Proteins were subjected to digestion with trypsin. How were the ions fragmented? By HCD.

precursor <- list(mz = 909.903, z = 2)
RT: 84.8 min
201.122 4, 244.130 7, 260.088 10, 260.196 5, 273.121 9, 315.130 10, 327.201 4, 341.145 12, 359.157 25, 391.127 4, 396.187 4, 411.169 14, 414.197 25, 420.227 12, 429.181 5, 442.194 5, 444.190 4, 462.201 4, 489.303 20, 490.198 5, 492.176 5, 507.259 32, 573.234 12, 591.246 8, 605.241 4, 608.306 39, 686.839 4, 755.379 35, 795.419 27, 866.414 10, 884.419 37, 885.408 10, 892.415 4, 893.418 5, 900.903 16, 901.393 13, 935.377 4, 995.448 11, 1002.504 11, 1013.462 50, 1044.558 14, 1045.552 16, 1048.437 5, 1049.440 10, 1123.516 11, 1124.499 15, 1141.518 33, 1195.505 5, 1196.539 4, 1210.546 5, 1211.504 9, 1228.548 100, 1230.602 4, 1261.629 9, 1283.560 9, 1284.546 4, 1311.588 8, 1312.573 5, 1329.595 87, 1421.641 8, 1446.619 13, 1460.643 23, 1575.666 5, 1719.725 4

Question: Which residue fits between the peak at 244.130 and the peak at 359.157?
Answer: The two peaks differ by 115.027; this matches aspartate (D), residue mass 115.027.

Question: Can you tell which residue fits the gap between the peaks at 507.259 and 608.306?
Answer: Subtraction gives 101.047, which matches the residue mass of threonine (T) (101.048).

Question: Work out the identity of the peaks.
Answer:
1228.548 y10
1329.595 y11
1013.462 y8
608.306 y5
884.419 y7
755.379 y6
1141.518 y9
507.259 y4
359.157 b4
1460.643 y12
900.903 p-H2O²⁺
1124.499 y9-NH3
901.393 p-NH3²⁺
420.227 y3
341.145 b4-H2O
573.234 b6-H2O
995.448 y8-H2O
1123.516 y9-H2O
260.088 int(GSD)
866.414 y7-H2O
1211.504 b11
1311.588 y11-H2O
591.246 b6
244.130 b3
260.196 y2
1312.573 y11-NH3
490.198 b5
1575.666 y13
1210.546 y10-H2O
462.201 a5
391.127 int(GSDM)
1719.725 y15
935.377 b9

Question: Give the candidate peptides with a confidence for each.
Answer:
1. VGSDMTSQQ(deam)EFTSC(cam)LK [99%]